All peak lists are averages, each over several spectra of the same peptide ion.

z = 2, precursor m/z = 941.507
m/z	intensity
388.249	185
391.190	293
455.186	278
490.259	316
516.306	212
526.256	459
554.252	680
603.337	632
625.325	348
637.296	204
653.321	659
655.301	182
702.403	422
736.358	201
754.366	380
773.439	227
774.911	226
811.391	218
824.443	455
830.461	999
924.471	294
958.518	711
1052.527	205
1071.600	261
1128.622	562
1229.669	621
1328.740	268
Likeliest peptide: YAVGYVTGLQGAVSGAGALK (confidence 99%)
Formula: C85H136N22O26
Calculated mass: 1880.9996 Da
Matched intensity: 91%
Order not fixed by the main ion series: Y1-A2, G15-A16, G17-K20
Assigned peaks: {"y4": 388.249, "y6": 516.306, "y7": 603.337, "y8": 702.403, "y9": 773.439, "y10": 830.461, "y11": 958.518, "y12": 1071.600, "y13": 1128.622, "y14": 1229.669, "y15": 1328.740, "y17^2": 774.911, "y18^2": 824.443, "b4": 391.190, "b5": 554.252, "b6": 653.321, "b7": 754.366, "b8": 811.391, "b9": 924.471, "b10": 1052.527, "b7-H2O": 736.358, "a5": 526.256, "a6": 625.325}

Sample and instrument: Sample: Zea mays. Fragmentation used: CID.